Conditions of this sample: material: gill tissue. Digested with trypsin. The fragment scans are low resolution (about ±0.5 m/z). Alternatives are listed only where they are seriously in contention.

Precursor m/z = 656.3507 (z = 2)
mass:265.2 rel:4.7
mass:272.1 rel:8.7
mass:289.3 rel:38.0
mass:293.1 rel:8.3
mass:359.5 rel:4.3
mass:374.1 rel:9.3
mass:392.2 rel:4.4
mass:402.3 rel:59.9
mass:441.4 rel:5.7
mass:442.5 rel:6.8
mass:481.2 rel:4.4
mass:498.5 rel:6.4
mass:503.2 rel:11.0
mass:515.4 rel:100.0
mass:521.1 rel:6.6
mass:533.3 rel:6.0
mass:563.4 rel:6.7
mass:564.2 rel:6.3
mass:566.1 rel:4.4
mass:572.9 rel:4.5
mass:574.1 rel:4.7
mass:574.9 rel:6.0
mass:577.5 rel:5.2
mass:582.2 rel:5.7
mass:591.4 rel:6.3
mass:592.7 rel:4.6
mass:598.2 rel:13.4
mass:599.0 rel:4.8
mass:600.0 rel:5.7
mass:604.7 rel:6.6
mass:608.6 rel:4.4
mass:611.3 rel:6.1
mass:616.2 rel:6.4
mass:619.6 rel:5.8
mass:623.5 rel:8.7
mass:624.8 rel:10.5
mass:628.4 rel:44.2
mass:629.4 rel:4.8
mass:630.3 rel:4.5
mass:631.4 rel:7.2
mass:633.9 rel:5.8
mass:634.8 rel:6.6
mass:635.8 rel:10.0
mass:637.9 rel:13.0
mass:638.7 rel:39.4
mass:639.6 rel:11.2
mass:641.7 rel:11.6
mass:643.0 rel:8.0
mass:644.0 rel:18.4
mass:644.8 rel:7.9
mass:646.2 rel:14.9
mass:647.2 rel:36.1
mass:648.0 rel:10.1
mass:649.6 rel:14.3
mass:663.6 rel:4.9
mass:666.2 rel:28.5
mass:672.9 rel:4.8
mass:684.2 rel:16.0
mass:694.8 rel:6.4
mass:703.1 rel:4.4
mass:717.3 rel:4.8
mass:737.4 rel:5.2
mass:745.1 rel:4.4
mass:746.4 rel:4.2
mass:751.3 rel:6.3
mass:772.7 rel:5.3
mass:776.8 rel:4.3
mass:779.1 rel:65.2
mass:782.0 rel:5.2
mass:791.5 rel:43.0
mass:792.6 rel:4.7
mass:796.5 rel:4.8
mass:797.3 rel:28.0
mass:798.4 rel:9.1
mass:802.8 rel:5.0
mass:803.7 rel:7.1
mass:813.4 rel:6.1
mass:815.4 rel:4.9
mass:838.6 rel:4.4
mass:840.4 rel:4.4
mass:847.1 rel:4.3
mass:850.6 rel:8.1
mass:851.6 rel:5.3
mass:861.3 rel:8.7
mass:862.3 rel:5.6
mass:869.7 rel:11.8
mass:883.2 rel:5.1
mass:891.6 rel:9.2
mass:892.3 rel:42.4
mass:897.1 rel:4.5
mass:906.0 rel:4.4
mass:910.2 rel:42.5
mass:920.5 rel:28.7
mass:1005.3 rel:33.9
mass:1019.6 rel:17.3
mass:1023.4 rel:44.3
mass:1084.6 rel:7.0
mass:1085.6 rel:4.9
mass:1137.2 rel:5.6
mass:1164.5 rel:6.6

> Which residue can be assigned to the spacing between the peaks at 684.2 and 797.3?
The spacing comes out at 113.1. That corresponds to leucine or isoleucine (L/I), residue mass 113.1.

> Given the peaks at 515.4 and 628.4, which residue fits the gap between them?
Taking the difference yields 113.0, in agreement with leucine or isoleucine (L/I), residue mass 113.1.

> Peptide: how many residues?
The peptide has 10 residues.

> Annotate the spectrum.
289.3 -> y2 | 402.3 -> y3 | 515.4 -> y4 | 628.4 -> y5 | 791.5 -> y6 | 920.5 -> y7 | 1019.6 -> y8 | 293.1 -> b2 | 392.2 -> b3 | 684.2 -> b5 | 797.3 -> b6 | 1023.4 -> b8 | 272.1 -> y2-NH3 | 374.1 -> b3-H2O | 503.2 -> b4-H2O | 666.2 -> b5-H2O | 265.2 -> a2 | 647.2 -> prec-H2O²⁺ | 629.4 -> y5+i | 792.6 -> y6+i | 798.4 -> b6+i

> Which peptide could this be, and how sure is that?
EYVEYILLNR
Confidence: secure, 99%

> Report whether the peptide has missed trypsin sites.
None.

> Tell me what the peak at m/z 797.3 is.
m/z 797.3, ion b6, the first 6 residues (EYVEYI), charge 1+.

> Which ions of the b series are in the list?
b2, b3, b5, b6 and b8.

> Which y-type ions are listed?
y2, y3, y4, y5, y6, y7 and y8.